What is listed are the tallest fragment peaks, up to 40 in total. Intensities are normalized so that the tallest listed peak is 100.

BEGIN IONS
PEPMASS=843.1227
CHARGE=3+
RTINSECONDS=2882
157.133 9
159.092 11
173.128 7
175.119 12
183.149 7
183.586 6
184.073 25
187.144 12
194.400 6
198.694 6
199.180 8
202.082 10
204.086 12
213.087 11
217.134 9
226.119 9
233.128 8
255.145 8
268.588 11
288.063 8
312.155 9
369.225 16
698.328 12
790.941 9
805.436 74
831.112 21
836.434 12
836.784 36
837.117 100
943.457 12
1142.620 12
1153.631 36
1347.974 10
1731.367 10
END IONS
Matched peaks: none
Candidates, best first: none found
Precursor neutral mass: 2526.346 Da

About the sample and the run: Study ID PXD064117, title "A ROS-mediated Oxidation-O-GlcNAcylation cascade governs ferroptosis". Sample origin: Homo sapiens. FOXK2 immunoprecipitates digested by S-Trap with trypsin/LysC; OGT gel bands in-gel trypsin digested, C8 ZipTip cleanup. nanoAcquity UPLC C18 nanoLC on Orbitrap Fusion Lumos; HCD-product-dependent EThcD for FOXK2, HCD for OGT. Recorded for this sample: material: gel band of OGT protein; extract: SDS-PAGE in-gel trypsin digest. The proteins were cleaved with trypsin. Fragment spectra were generated by HCD and measured on Orbitrap Fusion Lumos.